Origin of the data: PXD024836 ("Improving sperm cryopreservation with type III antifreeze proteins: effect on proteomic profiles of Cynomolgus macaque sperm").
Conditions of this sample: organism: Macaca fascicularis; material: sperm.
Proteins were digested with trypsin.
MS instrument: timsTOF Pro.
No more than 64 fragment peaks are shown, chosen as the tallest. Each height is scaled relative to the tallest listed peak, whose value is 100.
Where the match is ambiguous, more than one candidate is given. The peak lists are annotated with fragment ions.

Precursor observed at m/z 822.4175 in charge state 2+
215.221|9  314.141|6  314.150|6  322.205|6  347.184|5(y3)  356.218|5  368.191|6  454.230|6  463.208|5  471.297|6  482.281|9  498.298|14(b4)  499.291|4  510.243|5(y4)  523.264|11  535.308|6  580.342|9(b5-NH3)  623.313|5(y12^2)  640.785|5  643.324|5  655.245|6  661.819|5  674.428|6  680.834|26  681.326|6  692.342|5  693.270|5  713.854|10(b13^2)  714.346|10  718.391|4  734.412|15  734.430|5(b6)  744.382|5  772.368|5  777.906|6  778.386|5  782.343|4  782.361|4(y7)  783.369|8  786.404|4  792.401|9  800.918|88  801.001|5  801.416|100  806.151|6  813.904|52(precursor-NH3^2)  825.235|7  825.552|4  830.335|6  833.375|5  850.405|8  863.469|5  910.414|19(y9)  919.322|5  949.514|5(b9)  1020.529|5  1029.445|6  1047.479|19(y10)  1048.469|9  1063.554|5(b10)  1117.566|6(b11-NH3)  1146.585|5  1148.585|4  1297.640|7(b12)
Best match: LK(carb)NVVHGASNAYEAK (confidence 0.50); (carb)-LKNVVHGASNAYEAK (confidence 0.40)
Localization is not certain.